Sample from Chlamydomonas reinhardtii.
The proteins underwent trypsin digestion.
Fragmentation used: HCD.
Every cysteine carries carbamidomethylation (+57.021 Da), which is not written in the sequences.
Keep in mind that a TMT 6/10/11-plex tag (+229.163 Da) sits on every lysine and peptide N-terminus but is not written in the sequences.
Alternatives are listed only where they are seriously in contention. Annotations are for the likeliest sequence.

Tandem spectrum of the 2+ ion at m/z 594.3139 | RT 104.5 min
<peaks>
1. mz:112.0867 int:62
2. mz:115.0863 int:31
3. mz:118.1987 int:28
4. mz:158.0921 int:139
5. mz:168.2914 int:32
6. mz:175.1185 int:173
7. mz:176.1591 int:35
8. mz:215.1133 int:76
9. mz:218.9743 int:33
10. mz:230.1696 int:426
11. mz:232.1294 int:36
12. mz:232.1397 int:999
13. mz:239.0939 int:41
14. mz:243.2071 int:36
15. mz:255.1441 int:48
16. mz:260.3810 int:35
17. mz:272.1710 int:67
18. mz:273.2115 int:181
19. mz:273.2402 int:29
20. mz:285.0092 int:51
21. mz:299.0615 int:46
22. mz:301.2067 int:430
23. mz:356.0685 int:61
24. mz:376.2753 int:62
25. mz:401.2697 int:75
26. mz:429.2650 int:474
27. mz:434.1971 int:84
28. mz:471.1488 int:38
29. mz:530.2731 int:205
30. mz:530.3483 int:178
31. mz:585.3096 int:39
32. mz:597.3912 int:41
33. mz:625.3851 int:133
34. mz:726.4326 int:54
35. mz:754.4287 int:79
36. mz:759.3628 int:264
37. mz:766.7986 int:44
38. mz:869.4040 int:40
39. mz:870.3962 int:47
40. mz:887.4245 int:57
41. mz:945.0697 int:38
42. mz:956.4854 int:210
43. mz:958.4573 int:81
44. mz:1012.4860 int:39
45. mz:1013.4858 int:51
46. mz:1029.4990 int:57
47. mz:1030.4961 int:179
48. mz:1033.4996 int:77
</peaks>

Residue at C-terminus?
Arginine, symbol R.

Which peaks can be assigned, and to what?
y1 +R	175.12
y2 +G	232.14
y4 +SN[+0.9840]	434.20
y7 +PVE	759.36
y8 +Q	887.42
b1 +A	301.21
b2 +Q	429.27
b4 +PV	625.39
b5 +E	754.43
b7 +SN[+0.9840]	956.49
y1-NH3	158.09
y2-NH3	215.11
y8-H2O	869.40
y8-NH3	870.40
a1	273.21
a2	401.27
a4	597.39
a5	726.43
precursor-H2O²⁺	585.31
Imm-R-NH3	112.09
cleaved tag	230.17

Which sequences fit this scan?
AQPVESN[+0.9840]GR
P(correct): 99%